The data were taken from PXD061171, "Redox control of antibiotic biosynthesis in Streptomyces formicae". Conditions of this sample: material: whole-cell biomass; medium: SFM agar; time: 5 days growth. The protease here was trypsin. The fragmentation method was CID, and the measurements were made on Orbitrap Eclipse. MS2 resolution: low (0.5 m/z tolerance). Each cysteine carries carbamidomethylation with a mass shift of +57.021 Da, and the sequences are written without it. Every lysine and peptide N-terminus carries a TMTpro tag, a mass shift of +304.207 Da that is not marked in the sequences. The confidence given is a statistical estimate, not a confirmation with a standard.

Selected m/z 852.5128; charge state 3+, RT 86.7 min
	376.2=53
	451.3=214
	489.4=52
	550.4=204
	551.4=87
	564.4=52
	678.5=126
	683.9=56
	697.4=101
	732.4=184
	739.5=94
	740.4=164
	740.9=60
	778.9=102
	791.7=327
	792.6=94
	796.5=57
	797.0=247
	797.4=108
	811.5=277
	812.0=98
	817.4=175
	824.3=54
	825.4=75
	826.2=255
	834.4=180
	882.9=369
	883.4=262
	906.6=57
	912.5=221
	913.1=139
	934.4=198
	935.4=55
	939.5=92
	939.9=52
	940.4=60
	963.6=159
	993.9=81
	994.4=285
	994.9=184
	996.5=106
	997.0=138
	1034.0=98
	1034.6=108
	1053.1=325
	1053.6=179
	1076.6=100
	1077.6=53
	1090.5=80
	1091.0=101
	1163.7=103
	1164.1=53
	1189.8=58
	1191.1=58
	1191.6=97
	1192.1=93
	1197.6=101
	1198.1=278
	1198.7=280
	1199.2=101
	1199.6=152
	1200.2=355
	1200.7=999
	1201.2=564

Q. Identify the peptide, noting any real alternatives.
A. AIGADSDKLLGDLNIK
ID confidence: very high, 99%

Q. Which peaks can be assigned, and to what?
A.
m/z 376.2: b1
m/z 451.3: y1
m/z 489.4: b2
m/z 564.4: y2
m/z 678.5: y3
m/z 683.9: b8++
m/z 732.4: b5
m/z 740.4: b9++
m/z 791.7: y4
m/z 792.6: y4 isotope
m/z 797.0: b10++
m/z 811.5: y9++
m/z 825.4: b11++
m/z 882.9: b12++
m/z 906.6: y5
m/z 912.5: y11++
m/z 934.4: b7
m/z 935.4: b7 isotope
m/z 939.5: b13++
m/z 963.6: y6
m/z 996.5: b14++ or y13-H2O++
m/z 1034.0: y14++
m/z 1053.1: b15++
m/z 1076.6: y7
m/z 1077.6: y7 isotope
m/z 1090.5: y15++
m/z 1189.8: y8

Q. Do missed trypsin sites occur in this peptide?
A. The number of missed sites is 1: after K8.

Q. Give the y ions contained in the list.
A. y1, y2, y3, y4, y5, y6, y7, y8, y9, y11, y14 and y15.

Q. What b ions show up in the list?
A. b1, b2, b5, b7, b8, b9, b10, b11, b12, b13 and b15.